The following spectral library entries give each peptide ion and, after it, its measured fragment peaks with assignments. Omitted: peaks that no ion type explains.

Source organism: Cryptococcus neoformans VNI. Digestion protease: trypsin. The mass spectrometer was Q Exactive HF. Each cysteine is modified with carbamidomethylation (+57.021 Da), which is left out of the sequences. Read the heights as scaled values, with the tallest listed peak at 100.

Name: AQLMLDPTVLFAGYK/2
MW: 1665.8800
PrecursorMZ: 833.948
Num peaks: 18
70.066 15 imm P
72.081 21 imm V
86.097 63 imm L/I
101.071 5 imm Q
120.081 16 imm F
129.102 10 y1-H2O
136.076 8 imm Y
147.113 9 y1
183.076 20 b2-NH3
200.103 100 b2
217.137 9 internal LM-CO
245.131 16 internal LM
313.187 85 b3
444.227 15 b4
529.316 9 a5
557.308 13 b5
585.298 6 y5
672.338 6 b6
Confidence in the match: secure